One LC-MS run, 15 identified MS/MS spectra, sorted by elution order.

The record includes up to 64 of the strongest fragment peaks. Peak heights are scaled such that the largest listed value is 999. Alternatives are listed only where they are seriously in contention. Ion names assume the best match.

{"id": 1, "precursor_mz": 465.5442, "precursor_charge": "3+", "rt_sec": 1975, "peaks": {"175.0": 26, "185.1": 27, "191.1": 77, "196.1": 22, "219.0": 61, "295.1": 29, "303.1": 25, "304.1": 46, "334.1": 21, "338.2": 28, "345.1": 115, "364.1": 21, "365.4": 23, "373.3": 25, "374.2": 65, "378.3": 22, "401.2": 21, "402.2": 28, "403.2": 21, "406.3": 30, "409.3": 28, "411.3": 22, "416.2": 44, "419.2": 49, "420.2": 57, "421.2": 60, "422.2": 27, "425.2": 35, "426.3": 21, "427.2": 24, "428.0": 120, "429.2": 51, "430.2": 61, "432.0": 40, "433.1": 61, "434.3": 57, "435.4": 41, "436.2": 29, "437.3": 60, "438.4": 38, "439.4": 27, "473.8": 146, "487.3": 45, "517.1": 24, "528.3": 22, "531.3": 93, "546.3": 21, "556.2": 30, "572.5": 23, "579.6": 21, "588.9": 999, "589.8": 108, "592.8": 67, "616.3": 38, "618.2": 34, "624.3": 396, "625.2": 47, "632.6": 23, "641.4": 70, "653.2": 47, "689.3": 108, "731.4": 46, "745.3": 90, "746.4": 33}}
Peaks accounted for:
175.0  y1 +R
304.1  y2 +E
433.1  y3 +E
473.8  y7++
531.3  y8++ +D
588.9  y9++ +D
624.3  y10++ +A
219.0  b2 +FA
334.1  b3 +D
Leading candidate: FADDDRELEER
Certainty: confident, 99%
Mods: none | Mass error: -0.2 ppm | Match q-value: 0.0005 | Stretches of unproven order: D5-L8

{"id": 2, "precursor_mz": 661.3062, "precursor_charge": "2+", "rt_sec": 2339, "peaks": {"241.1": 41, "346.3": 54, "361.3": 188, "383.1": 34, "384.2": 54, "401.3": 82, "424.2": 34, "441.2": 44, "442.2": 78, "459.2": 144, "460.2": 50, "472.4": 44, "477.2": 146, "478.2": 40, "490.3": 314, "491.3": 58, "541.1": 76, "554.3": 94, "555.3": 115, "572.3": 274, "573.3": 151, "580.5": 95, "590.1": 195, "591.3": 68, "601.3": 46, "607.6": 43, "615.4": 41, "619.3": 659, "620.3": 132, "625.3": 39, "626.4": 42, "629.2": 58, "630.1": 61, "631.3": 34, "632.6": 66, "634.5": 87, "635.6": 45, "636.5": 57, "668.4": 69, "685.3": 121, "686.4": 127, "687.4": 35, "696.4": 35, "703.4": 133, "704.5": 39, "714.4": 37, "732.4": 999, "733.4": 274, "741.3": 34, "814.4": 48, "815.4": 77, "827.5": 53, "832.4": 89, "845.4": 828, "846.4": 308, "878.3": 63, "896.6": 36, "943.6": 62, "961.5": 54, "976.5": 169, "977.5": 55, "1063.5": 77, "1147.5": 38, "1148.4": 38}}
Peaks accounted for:
361.3  y3 +GER
490.3  y4 +E
619.3  y5 +E
732.4  y6 +L
845.4  y7 +I
976.5  y8 +M
1063.5  y9 +S
346.3  b4
477.2  b5 +M
703.4  b7 +IL
832.4  b8 +E
961.5  b9 +E
1147.5  b11 +GE
601.3  y5-H2O
714.4  y6-H2O
827.5  y7-H2O
580.5  y10-H2O++
241.1  b3-H2O
459.2  b5-H2O
572.3  b6-H2O
685.3  b7-H2O
686.4  b7-NH3
814.4  b8-H2O
815.4  b8-NH3
943.6  b9-H2O
478.2  b5 isotope
491.3  y4 isotope
620.3  y5 isotope
687.4  b7-NH3 isotope
704.5  b7 isotope
733.4  y6 isotope
846.4  y7 isotope
977.5  y8 isotope
Leading candidate: GSNSMILEEGER
Certainty: confident, 99%
Mods: none | Mass error: -0.1 ppm | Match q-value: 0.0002 | Stretches of unproven order: G1-N3, G10-E11

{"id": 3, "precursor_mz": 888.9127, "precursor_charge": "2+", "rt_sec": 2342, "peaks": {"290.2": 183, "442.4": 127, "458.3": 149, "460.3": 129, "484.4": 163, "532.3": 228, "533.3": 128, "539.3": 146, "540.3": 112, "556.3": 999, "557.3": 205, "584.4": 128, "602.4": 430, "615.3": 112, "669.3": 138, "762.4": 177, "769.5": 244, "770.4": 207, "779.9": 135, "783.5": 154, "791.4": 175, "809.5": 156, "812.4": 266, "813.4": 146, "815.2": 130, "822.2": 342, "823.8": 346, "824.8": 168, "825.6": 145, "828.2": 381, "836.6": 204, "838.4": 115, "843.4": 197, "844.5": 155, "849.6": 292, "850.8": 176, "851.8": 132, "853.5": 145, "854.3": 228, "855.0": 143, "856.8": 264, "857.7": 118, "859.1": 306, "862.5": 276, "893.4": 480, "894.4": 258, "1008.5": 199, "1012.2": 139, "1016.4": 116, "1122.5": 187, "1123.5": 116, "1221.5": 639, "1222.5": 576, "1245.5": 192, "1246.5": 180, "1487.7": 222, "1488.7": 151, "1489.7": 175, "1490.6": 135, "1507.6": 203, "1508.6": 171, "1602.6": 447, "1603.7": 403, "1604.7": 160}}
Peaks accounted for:
290.2  y2 +DR
532.3  y4 +IE
762.4  y6 +TE
893.4  y7 +M
1008.5  y8 +D
1122.5  y9 +N
1221.5  y10 +V
1507.6  y13 +GND
556.3  b5
769.5  b7 +VN
1245.5  b11
1487.7  b13 +IE
1602.6  b14 +D
602.4  y10-H2O++
539.3  b5-NH3
557.3  b5 isotope
894.4  y7 isotope
1123.5  y9 isotope
1222.5  y10 isotope
1246.5  b11 isotope
1488.7  b13 isotope
1508.6  y13 isotope
1603.7  b14 isotope
Leading candidate: LRGNDVNDMTEIEDR
Certainty: confident, 99%
Mods: none | Mass error: +0.0 ppm | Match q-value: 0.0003 | Stretches of unproven order: L1-R2, G3-D5, T10-E11, I12-E13

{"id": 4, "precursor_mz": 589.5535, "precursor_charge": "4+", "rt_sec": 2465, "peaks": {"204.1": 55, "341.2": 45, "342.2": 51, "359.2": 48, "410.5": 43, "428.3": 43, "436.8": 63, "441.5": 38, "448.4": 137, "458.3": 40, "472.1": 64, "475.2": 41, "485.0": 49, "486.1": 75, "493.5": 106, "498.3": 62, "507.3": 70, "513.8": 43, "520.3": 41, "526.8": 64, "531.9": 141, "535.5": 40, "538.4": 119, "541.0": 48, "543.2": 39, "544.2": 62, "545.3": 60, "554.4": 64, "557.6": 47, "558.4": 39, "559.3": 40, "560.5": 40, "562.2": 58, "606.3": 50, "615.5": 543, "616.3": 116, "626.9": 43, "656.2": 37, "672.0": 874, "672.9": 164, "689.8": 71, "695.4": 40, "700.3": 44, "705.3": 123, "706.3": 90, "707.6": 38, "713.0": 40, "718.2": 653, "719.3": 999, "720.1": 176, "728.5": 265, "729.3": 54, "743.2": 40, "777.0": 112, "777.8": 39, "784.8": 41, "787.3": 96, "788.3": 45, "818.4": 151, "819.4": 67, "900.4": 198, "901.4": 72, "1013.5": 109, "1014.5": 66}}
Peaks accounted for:
204.1  y2 +GK
475.2  y5 +GVD
695.4  y7 +GY
538.4  y10++ +HDK
615.5  y12++ +GP
672.0  y13++ +I
448.4  y13+++
728.5  y14++ +L
719.3  y20+++
543.2  b5
787.3  b7 +DE
900.4  b8 +L
1013.5  b9 +L
718.2  b20+++
788.3  b7 isotope
901.4  b8 isotope
1014.5  b9 isotope
Leading candidate: SIGREDELLIGPHDKGYGVDGK
Certainty: confident, 99%
Mods: none | Mass error: -0.7 ppm | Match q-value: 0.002 | Stretches of unproven order: S1-I2, G3-E5, D6-E7, G11-P12, H13-K15, G16-Y17, G18-D20, G21-K22

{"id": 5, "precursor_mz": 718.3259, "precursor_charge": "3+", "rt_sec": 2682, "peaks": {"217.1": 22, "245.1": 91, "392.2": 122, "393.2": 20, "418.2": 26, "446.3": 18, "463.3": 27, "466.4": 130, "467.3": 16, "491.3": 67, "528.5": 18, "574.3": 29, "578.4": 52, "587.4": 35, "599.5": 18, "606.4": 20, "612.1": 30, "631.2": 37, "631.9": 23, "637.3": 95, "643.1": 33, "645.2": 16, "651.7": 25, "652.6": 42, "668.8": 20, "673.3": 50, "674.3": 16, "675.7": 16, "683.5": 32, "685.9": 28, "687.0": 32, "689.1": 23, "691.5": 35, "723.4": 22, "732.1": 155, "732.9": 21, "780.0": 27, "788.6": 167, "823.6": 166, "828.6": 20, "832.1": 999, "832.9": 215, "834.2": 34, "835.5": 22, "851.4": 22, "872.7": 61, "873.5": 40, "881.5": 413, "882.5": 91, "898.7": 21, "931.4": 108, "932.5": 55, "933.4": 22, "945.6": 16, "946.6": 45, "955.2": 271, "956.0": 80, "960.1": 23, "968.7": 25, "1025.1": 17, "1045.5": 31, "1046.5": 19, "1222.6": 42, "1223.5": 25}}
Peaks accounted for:
446.3  y4
606.4  y5 +C[Carbamidomethyl]
931.4  y8 +PNN
466.4  y8++
1045.5  y9 +N
587.4  y10++ +K
732.1  y12++ +C[Carbamidomethyl]E
788.6  y13++ +L
832.1  y14++ +S
881.5  y15++ +V
955.2  y16++ +F
637.3  y16+++
245.1  b2 +DE
392.2  b3 +F
491.3  b4 +V
691.5  b6 +SL
851.4  b7 +C[Carbamidomethyl]
1222.6  b10 +EKN
612.1  b10++
968.7  b16++
673.3  b6-H2O
217.1  a2
393.2  b3 isotope
674.3  b6-H2O isotope
932.5  y8 isotope
1046.5  y9 isotope
1223.5  b10 isotope
Leading candidate: DEFVSLC[Carbamidomethyl]EKNPNNC[Carbamidomethyl]LDAK
Certainty: confident, 99%
Mods: carbamidomethylation on C7 and carbamidomethylation on C14 | Mass error: -0.3 ppm | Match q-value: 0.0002 | Stretches of unproven order: D1-E2, P11-N13, L15-D16, A17-K18

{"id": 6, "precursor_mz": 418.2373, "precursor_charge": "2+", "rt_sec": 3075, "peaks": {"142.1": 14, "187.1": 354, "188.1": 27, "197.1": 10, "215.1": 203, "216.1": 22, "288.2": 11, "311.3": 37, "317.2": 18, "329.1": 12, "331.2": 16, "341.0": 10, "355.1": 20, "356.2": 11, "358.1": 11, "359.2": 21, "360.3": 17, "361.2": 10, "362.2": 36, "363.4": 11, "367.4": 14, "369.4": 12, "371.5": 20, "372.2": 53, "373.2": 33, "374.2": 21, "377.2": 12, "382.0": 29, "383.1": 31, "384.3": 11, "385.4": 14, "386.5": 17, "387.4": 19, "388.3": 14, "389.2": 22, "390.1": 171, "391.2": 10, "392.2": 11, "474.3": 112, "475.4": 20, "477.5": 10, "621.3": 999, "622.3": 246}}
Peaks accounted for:
359.2  y3 +AIR
474.3  y4 +D
621.3  y5 +F
311.3  y5++
215.1  b2 +TL
362.2  b3 +F
187.1  a2
475.4  y4 isotope
622.3  y5 isotope
Leading candidate: TLFDAIR
Certainty: confident, 99%
Mods: none | Mass error: +0.1 ppm | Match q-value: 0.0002 | Stretches of unproven order: T1-L2, A5-R7

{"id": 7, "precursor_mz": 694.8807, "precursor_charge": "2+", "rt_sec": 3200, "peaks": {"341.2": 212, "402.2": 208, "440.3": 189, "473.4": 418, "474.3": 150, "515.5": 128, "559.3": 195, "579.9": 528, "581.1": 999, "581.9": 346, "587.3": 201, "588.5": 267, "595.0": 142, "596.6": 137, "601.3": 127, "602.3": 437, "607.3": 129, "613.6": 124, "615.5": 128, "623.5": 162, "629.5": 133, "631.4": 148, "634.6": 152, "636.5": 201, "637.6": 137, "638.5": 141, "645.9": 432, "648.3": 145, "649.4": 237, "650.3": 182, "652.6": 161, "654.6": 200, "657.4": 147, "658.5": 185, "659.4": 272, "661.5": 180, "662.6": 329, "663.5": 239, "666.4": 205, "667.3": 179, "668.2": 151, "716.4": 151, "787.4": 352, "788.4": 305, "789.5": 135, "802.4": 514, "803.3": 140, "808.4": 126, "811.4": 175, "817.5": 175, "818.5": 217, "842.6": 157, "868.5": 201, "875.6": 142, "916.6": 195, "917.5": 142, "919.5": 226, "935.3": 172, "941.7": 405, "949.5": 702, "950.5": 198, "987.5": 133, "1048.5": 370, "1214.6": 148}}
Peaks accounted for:
402.2  y3 +NIR
473.4  y4 +A
602.3  y5 +E
802.4  y7 +EA
949.5  y8 +F
1048.5  y9 +V
341.2  b3 +VLQ
440.3  b4 +V
587.3  b5 +F
716.4  b6 +E
787.4  b7 +A
916.6  b8 +E
987.5  b9 +A
1214.6  b11 +NI
559.3  a5
474.3  y4 isotope
803.3  y7 isotope
917.5  b8 isotope
950.5  y8 isotope
Leading candidate: VLQVFEAEANIR
Certainty: confident, 99%
Mods: none | Mass error: +0.6 ppm | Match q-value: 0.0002 | Stretches of unproven order: V1-Q3, N10-I11

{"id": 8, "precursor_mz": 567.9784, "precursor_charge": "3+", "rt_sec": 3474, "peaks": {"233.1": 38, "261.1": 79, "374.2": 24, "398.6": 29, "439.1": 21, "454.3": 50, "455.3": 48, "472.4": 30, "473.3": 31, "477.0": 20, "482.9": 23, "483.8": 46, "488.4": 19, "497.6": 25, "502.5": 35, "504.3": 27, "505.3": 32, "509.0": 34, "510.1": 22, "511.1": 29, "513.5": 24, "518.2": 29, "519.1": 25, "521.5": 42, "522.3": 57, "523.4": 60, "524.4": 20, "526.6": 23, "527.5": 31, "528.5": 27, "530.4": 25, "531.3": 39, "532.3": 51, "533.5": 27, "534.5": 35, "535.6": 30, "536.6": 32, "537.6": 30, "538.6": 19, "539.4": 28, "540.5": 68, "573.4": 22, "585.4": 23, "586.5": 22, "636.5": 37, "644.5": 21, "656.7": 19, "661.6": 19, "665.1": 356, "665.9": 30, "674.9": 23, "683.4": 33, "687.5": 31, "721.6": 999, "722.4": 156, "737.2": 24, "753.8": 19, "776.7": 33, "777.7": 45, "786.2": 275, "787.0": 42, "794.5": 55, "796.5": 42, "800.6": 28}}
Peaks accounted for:
502.5  y4
573.4  y5 +A
665.1  y13++
721.6  y14++ +L
786.2  y15++ +E
261.1  b2 +ME
374.2  b3 +L
233.1  a2
Leading candidate: MELGNSAAELLANLKK
Certainty: fairly confident, 90%
Mods: none | Mass error: +0.2 ppm | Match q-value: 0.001 | Stretches of unproven order: G4-L11, N13-K16

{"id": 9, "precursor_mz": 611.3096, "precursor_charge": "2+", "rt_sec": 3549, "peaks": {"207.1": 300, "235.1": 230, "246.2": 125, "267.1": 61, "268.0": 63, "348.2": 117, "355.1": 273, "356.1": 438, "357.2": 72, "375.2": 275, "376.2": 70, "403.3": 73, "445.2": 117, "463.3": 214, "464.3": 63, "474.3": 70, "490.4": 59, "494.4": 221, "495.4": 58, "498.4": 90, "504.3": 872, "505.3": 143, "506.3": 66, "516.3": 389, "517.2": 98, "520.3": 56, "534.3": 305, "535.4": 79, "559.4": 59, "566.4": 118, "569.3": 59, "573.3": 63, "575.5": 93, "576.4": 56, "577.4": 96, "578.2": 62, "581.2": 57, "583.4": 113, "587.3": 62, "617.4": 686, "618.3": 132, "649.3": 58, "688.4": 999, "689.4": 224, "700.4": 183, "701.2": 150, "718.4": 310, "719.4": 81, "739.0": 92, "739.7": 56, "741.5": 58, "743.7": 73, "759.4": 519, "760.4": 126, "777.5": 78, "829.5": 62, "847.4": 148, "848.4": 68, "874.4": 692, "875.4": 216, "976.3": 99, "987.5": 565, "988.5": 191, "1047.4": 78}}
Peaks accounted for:
246.2  y2 +AR
375.2  y3 +E
504.3  y4 +E
617.4  y5 +L
688.4  y6 +A
759.4  y7 +A
874.4  y8 +D
987.5  y9 +L
494.4  y9++
235.1  b2 +SF
348.2  b3 +L
463.3  b4 +D
534.3  b5 +A
718.4  b7 +AL
847.4  b8 +E
976.3  b9 +E
1047.4  b10 +A
741.5  y7-H2O
445.2  b4-H2O
516.3  b5-H2O
587.3  b6-H2O
700.4  b7-H2O
829.5  b8-H2O
207.1  a2
577.4  a6
376.2  y3 isotope
464.3  b4 isotope
505.3  y4 isotope
517.2  b5-H2O isotope
535.4  b5 isotope
618.3  y5 isotope
689.4  y6 isotope
719.4  b7 isotope
760.4  y7 isotope
848.4  b8 isotope
875.4  y8 isotope
988.5  y9 isotope
Leading candidate: SFLDAALEEAR
Certainty: confident, 99%
Mods: none | Mass error: +0.8 ppm | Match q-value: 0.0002 | Stretches of unproven order: S1-F2

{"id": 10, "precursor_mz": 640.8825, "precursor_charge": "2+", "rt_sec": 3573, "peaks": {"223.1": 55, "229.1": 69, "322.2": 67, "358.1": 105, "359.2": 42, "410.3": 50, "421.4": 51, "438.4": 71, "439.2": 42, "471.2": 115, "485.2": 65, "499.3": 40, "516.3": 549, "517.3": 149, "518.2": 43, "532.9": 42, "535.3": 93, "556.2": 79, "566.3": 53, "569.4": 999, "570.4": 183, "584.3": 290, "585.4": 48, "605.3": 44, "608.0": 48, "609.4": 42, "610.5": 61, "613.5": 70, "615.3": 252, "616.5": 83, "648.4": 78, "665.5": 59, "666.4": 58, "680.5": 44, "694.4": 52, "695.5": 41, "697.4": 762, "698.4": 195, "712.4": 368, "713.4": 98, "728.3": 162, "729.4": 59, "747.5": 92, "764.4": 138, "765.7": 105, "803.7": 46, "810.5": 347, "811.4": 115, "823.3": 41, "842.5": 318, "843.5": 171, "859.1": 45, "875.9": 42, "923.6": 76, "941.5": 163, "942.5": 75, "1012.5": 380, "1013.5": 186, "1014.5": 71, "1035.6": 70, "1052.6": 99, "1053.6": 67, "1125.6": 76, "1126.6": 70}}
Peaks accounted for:
359.2  y3 +LAR
569.4  y5 +PL
697.4  y6 +Q
810.5  y7 +L
923.6  y8 +L
1052.6  y9 +E
358.1  b3 +VEE
471.2  b4 +L
584.3  b5 +L
712.4  b6 +Q
680.5  y6-NH3
566.3  b5-H2O
694.4  b6-H2O
570.4  y5 isotope
585.4  b5 isotope
698.4  y6 isotope
713.4  b6 isotope
811.4  y7 isotope
1053.6  y9 isotope
Leading candidate: VEELLQPLLAR
Certainty: confident, 99%
Mods: none | Mass error: +0.4 ppm | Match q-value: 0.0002 | Stretches of unproven order: V1-E2, P7-L8, L9-R11

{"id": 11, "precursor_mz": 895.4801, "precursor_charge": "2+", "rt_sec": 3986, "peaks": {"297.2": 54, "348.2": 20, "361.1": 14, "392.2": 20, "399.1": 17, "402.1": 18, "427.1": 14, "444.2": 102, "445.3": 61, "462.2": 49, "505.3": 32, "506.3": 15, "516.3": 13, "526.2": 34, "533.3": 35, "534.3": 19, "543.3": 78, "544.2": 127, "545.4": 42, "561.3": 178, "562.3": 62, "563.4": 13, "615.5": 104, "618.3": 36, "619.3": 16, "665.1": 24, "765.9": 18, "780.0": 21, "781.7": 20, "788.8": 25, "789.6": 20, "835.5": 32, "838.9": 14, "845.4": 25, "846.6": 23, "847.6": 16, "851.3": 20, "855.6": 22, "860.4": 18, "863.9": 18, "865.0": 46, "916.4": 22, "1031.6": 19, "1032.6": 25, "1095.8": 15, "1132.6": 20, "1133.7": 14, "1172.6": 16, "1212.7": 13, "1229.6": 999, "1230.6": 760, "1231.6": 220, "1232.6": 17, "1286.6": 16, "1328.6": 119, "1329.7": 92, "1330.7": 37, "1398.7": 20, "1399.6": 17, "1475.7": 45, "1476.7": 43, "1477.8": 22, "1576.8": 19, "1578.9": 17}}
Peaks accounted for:
505.3  y4
618.3  y5 +L
845.4  y7 +NL
916.4  y8 +A
1229.6  y11 +PTD
615.5  y11++
1328.6  y12 +V
1475.7  y13 +F
462.2  b4
561.3  b5 +V
1172.6  b11
1398.7  b13 +LL
780.0  y14-H2O++
297.2  b3-H2O
444.2  b4-H2O
543.3  b5-H2O
544.2  b5-NH3
533.3  a5
545.4  b5-NH3 isotope
562.3  b5 isotope
619.3  y5 isotope
1230.6  y11 isotope
1329.7  y12 isotope
1399.6  b13 isotope
1476.7  y13 isotope
Leading candidate: NVTFVPTDANLLLNMK
Certainty: confident, 99%
Mods: none | Mass error: +0.7 ppm | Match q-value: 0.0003 | Stretches of unproven order: N1-T3, P6-D8, N10-L11, N14-K16

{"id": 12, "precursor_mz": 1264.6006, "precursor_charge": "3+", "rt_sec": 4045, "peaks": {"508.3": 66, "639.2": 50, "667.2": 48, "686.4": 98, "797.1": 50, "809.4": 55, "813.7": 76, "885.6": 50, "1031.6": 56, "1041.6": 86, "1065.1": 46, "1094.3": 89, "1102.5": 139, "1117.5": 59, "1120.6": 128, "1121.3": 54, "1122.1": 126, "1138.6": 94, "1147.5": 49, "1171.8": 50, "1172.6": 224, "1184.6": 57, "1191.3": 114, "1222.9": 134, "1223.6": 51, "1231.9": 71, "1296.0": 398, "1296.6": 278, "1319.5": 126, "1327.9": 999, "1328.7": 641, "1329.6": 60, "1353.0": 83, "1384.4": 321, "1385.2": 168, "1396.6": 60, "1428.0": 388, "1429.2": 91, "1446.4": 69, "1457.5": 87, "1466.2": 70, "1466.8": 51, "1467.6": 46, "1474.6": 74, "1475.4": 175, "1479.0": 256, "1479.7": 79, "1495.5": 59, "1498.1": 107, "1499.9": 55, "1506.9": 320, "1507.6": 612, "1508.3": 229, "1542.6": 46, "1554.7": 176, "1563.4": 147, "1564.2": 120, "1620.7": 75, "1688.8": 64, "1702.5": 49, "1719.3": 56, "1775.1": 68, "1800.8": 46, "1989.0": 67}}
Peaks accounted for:
686.4  y6
1041.6  y9 +PEE
1479.7  y12 +YM[Oxidation]K
1222.9  y21++
1327.9  y23++ +PL
885.6  y23+++
1384.4  y24++ +L
1428.0  y25++ +S
1506.9  y27++ +GT
1563.4  y28++ +L
1702.5  y30++ +DY
667.2  b5
1138.6  b10
1120.6  b10-H2O
639.2  a5
1498.1  y27-H2O++ or y27-NH3++
1554.7  y28-NH3++ or y28-H2O++
Leading candidate: DLC[Carbamidomethyl]DYLGTSLPLTSM[Oxidation]AQNSTQYM[Oxidation]KPEEVIDAIR
Certainty: fairly confident, 90%
Mods: carbamidomethylation on C3, oxidation on M15 and oxidation on M23 | Mass error: +1.6 ppm | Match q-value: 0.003 | Stretches of unproven order: D1-C3, D4-Y5, G7-T8, P11-L12, T13-Q21, Y22-K24, P25-E27, V28-R33

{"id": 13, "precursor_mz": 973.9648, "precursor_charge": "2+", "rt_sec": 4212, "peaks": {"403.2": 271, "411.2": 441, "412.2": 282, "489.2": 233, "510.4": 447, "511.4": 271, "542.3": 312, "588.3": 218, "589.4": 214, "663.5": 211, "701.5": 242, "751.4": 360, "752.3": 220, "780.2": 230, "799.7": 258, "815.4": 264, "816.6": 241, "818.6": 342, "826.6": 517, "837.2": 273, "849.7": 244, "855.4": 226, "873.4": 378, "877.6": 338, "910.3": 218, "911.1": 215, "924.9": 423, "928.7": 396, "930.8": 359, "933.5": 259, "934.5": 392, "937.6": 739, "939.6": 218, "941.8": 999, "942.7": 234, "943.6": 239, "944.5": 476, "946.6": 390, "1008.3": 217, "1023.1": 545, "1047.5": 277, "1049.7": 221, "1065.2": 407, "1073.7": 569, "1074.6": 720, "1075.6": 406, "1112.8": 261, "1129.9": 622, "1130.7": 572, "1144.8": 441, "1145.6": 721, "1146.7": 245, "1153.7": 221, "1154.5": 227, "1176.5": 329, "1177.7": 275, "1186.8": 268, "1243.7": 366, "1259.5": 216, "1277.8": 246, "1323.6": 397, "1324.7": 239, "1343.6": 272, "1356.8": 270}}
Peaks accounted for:
489.2  y4
751.4  y6 +FD
1074.6  y9 +IPL
1145.6  y10 +A
873.4  b8
1343.6  b12
855.4  b8-H2O
752.3  y6 isotope
1075.6  y9 isotope
1146.7  y10 isotope
Leading candidate: MEFSSGYAIPLFDDINK
Certainty: fairly confident, 90%
Mods: none | Mass error: +1.0 ppm | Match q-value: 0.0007 | Stretches of unproven order: M1-Y7, I9-L11, D14-K17

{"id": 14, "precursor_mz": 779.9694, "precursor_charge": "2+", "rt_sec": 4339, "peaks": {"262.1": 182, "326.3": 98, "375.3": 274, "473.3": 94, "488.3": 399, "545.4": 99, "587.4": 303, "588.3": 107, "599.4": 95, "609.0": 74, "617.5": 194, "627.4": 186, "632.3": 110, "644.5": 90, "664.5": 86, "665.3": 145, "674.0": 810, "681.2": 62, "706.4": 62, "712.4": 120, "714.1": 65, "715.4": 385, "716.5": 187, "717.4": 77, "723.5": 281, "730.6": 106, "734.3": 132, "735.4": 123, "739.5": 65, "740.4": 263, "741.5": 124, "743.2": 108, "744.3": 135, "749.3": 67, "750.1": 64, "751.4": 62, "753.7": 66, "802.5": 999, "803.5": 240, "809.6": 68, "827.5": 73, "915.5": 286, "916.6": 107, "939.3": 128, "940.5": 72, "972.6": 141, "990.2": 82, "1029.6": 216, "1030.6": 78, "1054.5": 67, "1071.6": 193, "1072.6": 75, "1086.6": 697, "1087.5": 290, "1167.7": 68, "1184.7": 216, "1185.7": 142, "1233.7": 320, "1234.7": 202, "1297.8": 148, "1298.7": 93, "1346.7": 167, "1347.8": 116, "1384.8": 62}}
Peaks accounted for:
262.1  y2 +SR
375.3  y3 +L
488.3  y4 +L
587.4  y5 +V
715.4  y6 +Q
802.5  y7 +S
915.5  y8 +L
1029.6  y9 +N
1086.6  y10 +G
1233.7  y11 +F
617.5  y11++
1346.7  y12 +L
674.0  y12++
730.6  y13++ +I
326.3  b3 +VIL
473.3  b4 +F
644.5  b6 +GN
972.6  b9 +LSQ
1071.6  b10 +V
1184.7  b11 +L
1297.8  b12 +L
1384.8  b13 +S
627.4  b6-NH3
739.5  b7-H2O
740.4  b7-NH3
827.5  b8-NH3
1054.5  b10-NH3
1167.7  b11-NH3
588.3  y5 isotope
716.5  y6 isotope
741.5  b7-NH3 isotope
803.5  y7 isotope
916.6  y8 isotope
1030.6  y9 isotope
1072.6  b10 isotope
1087.5  y10 isotope
1185.7  b11 isotope
1234.7  y11 isotope
1298.7  b12 isotope
1347.8  y12 isotope
Leading candidate: VILFGNLSQVLLSR
Certainty: confident, 99%
Mods: none | Mass error: -0.0 ppm | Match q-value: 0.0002 | Stretches of unproven order: none

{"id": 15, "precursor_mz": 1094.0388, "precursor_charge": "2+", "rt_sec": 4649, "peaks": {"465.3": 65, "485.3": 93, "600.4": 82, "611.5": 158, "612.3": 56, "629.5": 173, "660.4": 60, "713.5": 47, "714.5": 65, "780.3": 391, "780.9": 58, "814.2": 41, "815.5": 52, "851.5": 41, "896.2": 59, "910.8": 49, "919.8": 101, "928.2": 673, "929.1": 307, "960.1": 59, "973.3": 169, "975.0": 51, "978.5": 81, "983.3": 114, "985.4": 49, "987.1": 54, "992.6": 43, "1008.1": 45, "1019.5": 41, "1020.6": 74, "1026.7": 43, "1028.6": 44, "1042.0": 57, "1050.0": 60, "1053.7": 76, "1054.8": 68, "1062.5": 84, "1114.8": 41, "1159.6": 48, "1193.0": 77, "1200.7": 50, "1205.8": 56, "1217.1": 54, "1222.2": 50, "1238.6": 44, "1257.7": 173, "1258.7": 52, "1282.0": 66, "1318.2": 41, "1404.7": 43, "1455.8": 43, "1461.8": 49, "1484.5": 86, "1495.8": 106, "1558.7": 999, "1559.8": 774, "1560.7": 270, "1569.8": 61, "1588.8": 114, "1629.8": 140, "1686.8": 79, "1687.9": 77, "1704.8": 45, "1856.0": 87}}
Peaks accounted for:
485.3  y3 +YFR
600.4  y4 +D
713.5  y5 +L
973.3  y7 +M[Oxidation]L
1200.7  y9 +VQ
1257.7  y10 +G
1404.7  y11 +F
1461.8  y12 +G
1558.7  y13 +P
780.3  y13++
1629.8  y14 +A
815.5  y14++
1686.8  y15 +G
928.2  y17++ +PA
983.3  y18-H2O++
611.5  b7-H2O
1569.8  b16-H2O
629.5  b7 or y10++
1258.7  y10 isotope
1559.8  y13 isotope
1687.9  y15 isotope
Leading candidate: GFQPAGAPGFGVQM[Oxidation]LLDYFR
Certainty: confident, 99%
Mods: oxidation on M14 | Mass error: +0.5 ppm | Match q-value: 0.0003 | Stretches of unproven order: G1-Q3, P4-A5, V12-Q13, M14-L15, Y18-R20

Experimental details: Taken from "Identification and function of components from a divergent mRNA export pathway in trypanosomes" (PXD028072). Species of origin: Trypanosoma cruzi Dm28c. Experimental condition: strain: Dm28c; genotype: wild type. Proteolysis was carried out with trypsin. Analysis was carried out on LTQ Orbitrap XL ETD. The fragment scans are low resolution (about ±0.5 m/z).